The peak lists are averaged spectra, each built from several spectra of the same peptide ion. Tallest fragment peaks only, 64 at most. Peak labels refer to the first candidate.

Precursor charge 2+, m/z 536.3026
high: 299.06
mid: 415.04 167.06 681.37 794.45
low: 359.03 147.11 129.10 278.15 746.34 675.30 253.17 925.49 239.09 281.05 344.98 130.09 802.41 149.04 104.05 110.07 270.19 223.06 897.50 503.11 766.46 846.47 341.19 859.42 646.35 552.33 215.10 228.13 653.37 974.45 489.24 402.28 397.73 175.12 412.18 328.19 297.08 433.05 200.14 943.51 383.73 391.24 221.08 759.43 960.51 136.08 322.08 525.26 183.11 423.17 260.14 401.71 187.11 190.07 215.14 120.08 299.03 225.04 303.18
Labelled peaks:
104.05  immonium M
129.10  y1-H2O
130.09  y1-NH3
147.11  y1
253.17  b2-NH3
260.14  y2-H2O
270.19  b2
278.15  y2
341.19  b6^2+
391.24  y3
397.73  b7^2+
401.71  y7^2+
412.18  int. PGQE
525.26  int. PGQEI
552.33  b5
653.37  a6
681.37  b6
766.46  a7
794.45  b7
802.41  y7
897.50  a8
925.49  b8
ID: LRPGQEIMK [99%]
Modifications: none
Monoisotopic mass: 1070.5906 Da
Backbone bonds with an ion: 5 of 8
Stretches of unproven order: L1-R2, P3-Q5

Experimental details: Sample source (organism): Escherichia coli. These are HCD spectra.